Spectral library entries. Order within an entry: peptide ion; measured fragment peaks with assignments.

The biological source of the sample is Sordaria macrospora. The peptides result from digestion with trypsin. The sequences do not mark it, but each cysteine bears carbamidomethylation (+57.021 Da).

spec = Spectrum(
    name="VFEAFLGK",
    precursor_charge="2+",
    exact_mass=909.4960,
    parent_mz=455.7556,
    ms2=[(72.081,1.000,"immonium V"),(84.045,0.045,"immonium E-H2O"),(84.081,0.091,"immonium K-NH3"),(86.097,0.242,"immonium L/I"),(110.071,0.030),(120.081,0.864,"immonium F"),(129.102,0.087,"y1-H2O"),(130.065,0.026),(130.086,0.022,"y1-NH3"),(136.075,0.027),(139.123,0.065),(147.113,0.071,"y1"),(173.128,0.023),(186.123,0.048,"y2-H2O"),(196.326,0.056),(197.128,0.083),(201.088,0.069,"int(EA)"),(204.134,0.252,"y2"),(219.112,0.026,"int(AF)"),(219.149,0.795,"a2"),(247.143,0.191,"b2"),(249.123,0.072,"int(FE-CO)"),(274.118,0.072),(277.118,0.078,"int(FE)"),(301.839,0.026),(302.114,0.026),(317.218,0.203,"y3"),(330.142,0.026,"int(FEA-H2O)"),(348.155,0.298,"int(FEA)"),(406.220,0.034,"y7++"),(461.238,0.026,"int(EAFL)"),(462.267,0.022),(464.286,0.134,"y4"),(467.227,0.037),(495.220,0.028,"int(FEAF)"),(535.325,0.236,"y5"),(609.333,0.094),(646.354,0.107,"y6-H2O"),(664.365,0.476,"y6"),(811.435,0.159,"y7")]
)
Assignment confidence: 99%

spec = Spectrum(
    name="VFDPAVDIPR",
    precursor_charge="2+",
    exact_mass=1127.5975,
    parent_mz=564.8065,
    ms2=[(86.097,0.033,"immonium L/I"),(120.081,0.339,"immonium F"),(136.076,0.016),(141.102,0.059,"int(PA-CO)"),(169.097,0.097,"int(PA)"),(175.119,0.034,"y1"),(185.092,0.040,"int(DP-CO)"),(213.087,0.046,"int(DP)"),(219.149,0.522,"a2"),(235.107,0.014,"int(FD-CO)"),(247.144,0.164,"b2"),(255.145,0.041,"y2-NH3"),(263.102,0.054,"int(FD)"),(268.164,0.033,"int(PAV)"),(272.171,0.108,"y2"),(284.124,0.088,"int(DPA)"),(362.171,0.112,"b3"),(383.192,0.077,"int(DPAV)"),(384.223,0.211,"y7++"),(385.255,0.273,"y3"),(441.739,0.011,"y8++"),(468.282,0.014),(496.276,0.028,"int(PAVDI)"),(498.220,0.020),(500.282,0.177,"y4"),(599.351,0.222,"y5"),(670.388,0.204,"y6"),(749.422,0.011),(767.439,1.000,"y7"),(864.456,0.011,"y8-H2O"),(882.470,0.339,"y8"),(1029.535,0.046,"y9")]
)
Assignment confidence: 99%

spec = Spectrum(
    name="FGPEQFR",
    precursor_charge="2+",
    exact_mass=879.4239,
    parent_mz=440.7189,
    ms2=[(70.062,0.357),(72.081,0.024),(84.081,0.013),(86.097,0.048),(120.081,1.000,"immonium F"),(126.456,0.012),(127.087,0.083,"int(GP-CO)"),(132.081,0.034),(155.081,0.066,"int(GP)"),(175.119,0.093,"y1"),(177.102,0.183,"a2"),(187.144,0.010),(199.108,0.109,"int(PE-CO)"),(205.097,0.147,"b2"),(227.103,0.066,"int(PE)"),(284.123,0.018,"int(GPE)"),(301.789,0.024),(305.162,0.018,"y2-NH3"),(317.177,0.012),(322.188,0.092,"y2"),(338.674,0.788,"y5++"),(355.161,0.018,"int(PEQ)"),(367.184,0.094,"y6++"),(418.717,0.012),(432.229,0.012),(433.221,0.014,"y3-NH3"),(450.245,0.298,"y3"),(561.276,0.054,"y4-H2O"),(579.288,0.396,"y4"),(658.329,0.081,"y5-H2O"),(676.340,0.320,"y5"),(716.334,0.013,"y6-NH3"),(733.363,0.319,"y6")]
)
Assignment confidence: 99%

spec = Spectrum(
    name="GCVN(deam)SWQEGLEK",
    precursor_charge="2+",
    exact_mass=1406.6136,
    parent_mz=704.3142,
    ms2=[(101.071,0.101,"immonium Q"),(129.102,0.097,"y1-H2O"),(130.086,0.049,"y1-NH3"),(147.113,0.112,"y1"),(159.091,0.058,"immonium W"),(187.108,0.036,"int(VN(deam)-CO)"),(190.064,0.196,"a2"),(201.033,0.323),(215.103,0.039,"int(VN(deam))"),(218.059,1.000,"b2"),(226.118,0.317),(232.110,0.071),(240.134,0.033),(244.165,0.226),(258.145,0.078,"y2-H2O"),(276.155,0.101,"y2"),(317.127,0.088,"b3"),(329.108,0.022),(330.180,0.049),(348.191,0.061),(350.218,0.040),(371.136,0.024),(375.133,0.025,"int(CVN(deam))"),(389.238,0.043,"y3"),(432.154,0.023,"b4"),(446.261,0.276,"y4"),(557.289,0.047,"y5-H2O"),(575.302,0.291,"y5"),(629.272,0.047),(685.346,0.049,"y6-H2O"),(686.334,0.144,"y6-NH3"),(816.346,0.026),(887.548,0.030),(889.439,0.323,"y7"),(976.473,0.441,"y8"),(1073.489,0.096,"y9-H2O"),(1074.475,0.025,"y9-NH3"),(1091.497,0.869,"y9"),(1172.543,0.030),(1190.568,0.377,"y10")]
)
Assignment confidence: 99%

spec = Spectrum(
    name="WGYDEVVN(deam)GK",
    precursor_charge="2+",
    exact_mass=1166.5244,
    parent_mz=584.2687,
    ms2=[(86.097,0.073),(120.081,0.153),(129.102,0.130,"y1-H2O"),(130.065,0.312),(132.081,0.223),(136.076,0.323,"immonium Y"),(147.113,0.070,"y1"),(159.092,1.000,"immonium W"),(167.155,0.085),(170.060,0.386),(186.124,0.079,"y2-H2O"),(199.087,0.099),(204.135,0.520,"y2"),(219.149,0.214),(227.082,0.335),(244.108,0.272,"b2"),(245.075,0.087,"int(DE)"),(247.143,0.117),(248.107,0.065),(301.815,0.177),(319.161,0.412,"y3"),(344.145,0.115,"int(DEV)"),(362.151,0.159),(390.146,0.097),(408.141,0.070,"int(YDE)"),(418.228,0.319,"y4"),(477.175,0.100),(505.172,0.244),(507.208,0.047,"int(YDEV)"),(517.298,0.240,"y5"),(606.216,0.107),(628.328,0.086,"y6-H2O"),(634.214,0.156),(646.339,0.258,"y6"),(693.323,0.095),(761.370,0.368,"y7"),(808.347,0.207),(921.436,0.200),(924.433,0.216,"y8"),(981.452,0.425,"y9")]
)
Assignment confidence: 99%